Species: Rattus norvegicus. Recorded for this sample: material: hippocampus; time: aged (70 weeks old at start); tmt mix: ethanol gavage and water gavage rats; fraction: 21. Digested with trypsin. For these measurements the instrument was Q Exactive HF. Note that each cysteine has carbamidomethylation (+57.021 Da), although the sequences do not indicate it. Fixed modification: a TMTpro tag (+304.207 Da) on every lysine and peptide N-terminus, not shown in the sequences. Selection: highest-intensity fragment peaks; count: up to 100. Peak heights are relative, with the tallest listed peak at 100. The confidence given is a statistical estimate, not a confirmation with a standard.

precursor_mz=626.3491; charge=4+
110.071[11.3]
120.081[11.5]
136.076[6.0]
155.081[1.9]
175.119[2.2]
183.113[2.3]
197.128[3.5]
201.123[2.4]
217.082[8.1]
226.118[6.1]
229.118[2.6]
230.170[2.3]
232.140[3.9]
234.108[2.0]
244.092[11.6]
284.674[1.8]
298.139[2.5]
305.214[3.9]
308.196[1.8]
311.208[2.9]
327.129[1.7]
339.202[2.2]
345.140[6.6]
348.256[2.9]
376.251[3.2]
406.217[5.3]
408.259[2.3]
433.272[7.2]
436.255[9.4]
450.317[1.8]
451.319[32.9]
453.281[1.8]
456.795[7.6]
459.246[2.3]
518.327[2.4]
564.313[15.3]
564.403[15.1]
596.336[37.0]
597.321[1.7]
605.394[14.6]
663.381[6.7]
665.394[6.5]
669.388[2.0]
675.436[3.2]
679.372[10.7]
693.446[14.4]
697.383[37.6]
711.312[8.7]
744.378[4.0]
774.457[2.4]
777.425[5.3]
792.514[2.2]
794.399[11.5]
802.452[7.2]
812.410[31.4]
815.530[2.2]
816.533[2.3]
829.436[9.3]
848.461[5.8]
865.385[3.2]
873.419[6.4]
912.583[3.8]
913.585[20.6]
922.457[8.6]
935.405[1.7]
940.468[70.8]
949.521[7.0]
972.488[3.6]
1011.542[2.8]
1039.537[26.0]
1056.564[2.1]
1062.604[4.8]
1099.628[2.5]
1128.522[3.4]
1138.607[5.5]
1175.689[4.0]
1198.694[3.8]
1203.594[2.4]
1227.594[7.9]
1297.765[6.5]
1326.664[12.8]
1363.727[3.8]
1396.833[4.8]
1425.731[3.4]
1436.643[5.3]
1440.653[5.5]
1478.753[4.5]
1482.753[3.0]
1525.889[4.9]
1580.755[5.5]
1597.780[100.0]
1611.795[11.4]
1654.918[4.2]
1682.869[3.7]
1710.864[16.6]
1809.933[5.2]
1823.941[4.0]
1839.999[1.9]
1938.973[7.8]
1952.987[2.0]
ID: MQVNAEEVVVGDLVEIK with a sodium ion in place of a proton (+21.982 Da); the site is not settled [90%]
Organism: Rattus norvegicus | Observed mass: 2501.367 Da
Annotation:
305.214 → tag ion
408.259 → a1
436.255 → b1
451.319 → y1
564.313 → b2
564.403 → y2
663.381 → b3
675.436 → y3-H2O
693.446 → y3
777.425 → b4
792.514 → y4
848.461 → b5
1128.522 → b7
1227.594 → b8
1326.664 → b9
1425.731 → b10
1482.753 → b11
1525.889 → y11
1580.755 → b12-NH3
1597.780 → b12
1654.918 → y12
1682.869 → a13
1710.864 → b13
1809.933 → b14
1839.999 → y14
1938.973 → b15